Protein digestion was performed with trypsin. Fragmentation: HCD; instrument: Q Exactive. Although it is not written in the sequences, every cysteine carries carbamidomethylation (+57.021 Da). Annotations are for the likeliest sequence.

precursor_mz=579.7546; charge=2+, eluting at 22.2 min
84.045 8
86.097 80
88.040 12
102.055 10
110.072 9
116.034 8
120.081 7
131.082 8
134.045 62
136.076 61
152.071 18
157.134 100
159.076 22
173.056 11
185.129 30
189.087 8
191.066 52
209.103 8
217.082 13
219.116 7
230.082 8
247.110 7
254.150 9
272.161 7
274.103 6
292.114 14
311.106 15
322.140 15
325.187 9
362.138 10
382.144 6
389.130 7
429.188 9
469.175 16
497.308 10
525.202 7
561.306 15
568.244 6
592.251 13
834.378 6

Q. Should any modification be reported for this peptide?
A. Affirmative: oxidation on M6.

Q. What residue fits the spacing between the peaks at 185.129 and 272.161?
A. The two peaks differ by 87.032; this matches serine (S), residue mass 87.032.

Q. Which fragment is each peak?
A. 86.097 [imm. L/I]; 88.040 [imm. D]; 116.034 [y(1)-H2O]; 131.082 [internal SA-CO]; 134.045 [y(1)]; 136.076 [imm. Y]; 157.134 [a(2)]; 159.076 [internal SA]; 173.056 [y(2)-H2O]; 185.129 [b(2)]; 189.087 [internal DT-CO]; 191.066 [y(2)]; 217.082 [internal DT]; 219.116 [internal M(ox)V-CO]; 247.110 [internal M(ox)V]; 254.150 [b(3)-H2O]; 272.161 [b(3)]; 274.103 [y(3)-H2O]; 292.114 [y(3)]; 311.106 [internal YM(ox)]; 322.140 [internal SAY]; 325.187 [b(4)-H2O]; 362.138 [internal M(ox)VD]; 382.144 [internal AYM(ox)]; 389.130 [y(4)-H2O]; 469.175 [internal SAYM(ox)]; 525.202 [internal YM(ox)VD]

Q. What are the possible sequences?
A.
1. AISAYM(ox)VDTGD, 0.99

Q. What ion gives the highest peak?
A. m/z 157.134 is assigned as a(2), that is, the first 2 residues (AI), charge 1+, minus CO.

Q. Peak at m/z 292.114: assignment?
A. m/z 292.114 is y(3): the last 3 residues (TGD), charge 1+.

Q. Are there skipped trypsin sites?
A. None were missed.